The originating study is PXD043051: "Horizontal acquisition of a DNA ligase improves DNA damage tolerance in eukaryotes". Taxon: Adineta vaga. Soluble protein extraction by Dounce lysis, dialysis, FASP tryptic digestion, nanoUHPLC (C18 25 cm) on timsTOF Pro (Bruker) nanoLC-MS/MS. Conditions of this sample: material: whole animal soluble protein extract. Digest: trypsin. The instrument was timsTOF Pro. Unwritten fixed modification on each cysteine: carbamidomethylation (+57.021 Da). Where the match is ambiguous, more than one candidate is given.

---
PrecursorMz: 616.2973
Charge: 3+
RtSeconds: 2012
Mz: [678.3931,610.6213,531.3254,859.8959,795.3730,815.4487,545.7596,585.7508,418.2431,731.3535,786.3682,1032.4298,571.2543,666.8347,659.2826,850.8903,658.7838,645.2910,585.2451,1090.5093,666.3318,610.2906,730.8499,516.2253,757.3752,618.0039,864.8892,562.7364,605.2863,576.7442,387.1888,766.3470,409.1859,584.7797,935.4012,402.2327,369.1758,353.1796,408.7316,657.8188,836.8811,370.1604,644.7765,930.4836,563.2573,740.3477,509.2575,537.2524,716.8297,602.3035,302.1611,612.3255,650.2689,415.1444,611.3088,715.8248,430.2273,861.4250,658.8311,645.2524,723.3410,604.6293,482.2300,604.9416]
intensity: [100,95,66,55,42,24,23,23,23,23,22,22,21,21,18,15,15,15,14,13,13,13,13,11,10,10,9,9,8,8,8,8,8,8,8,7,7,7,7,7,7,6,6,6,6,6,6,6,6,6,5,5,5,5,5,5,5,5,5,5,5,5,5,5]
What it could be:
* KEEEQLCDHFITAAR [0.99]
PTMs: only the fixed ones
Chemical formula: C78H123N23O27S
Precursor mass error: +1.1 ppm
Matched intensity: 73%
Bond coverage: 12 of 14
Measured neutral mass: 1845.870 Da
Stretches of unproven order: T12-A14
Assigned peaks: 369.1758 (b3-H2O), 370.1604 (b3-NH3), 387.1888 (b3), 418.2431 (y4), 516.2253 (b4), 531.3254 (y5), 537.2524 (y9-NH3++), 545.7596 (y9++), 576.7442 (b9-NH3++), 585.2451 (b9++), 602.3035 (y10++), 610.2906 (precursor-H2O+++), 610.6213 (precursor-NH3+++), 650.2689 (b10-NH3++), 657.8188 (y11-NH3++), 658.7838 (b10++), 659.2826 (b10++ isotope), 666.3318 (y11++), 666.8347 (y11++ isotope), 678.3931 (y6), 730.8499 (y12++), 740.3477 (b6-NH3), 757.3752 (b6), 786.3682 (y13-H2O++), 795.3730 (y13++), 815.4487 (y7), 836.8811 (b14++), 850.8903 (y14-H2O++), 859.8959 (y14++), 930.4836 (y8), 1032.4298 (b8), 1090.5093 (y9)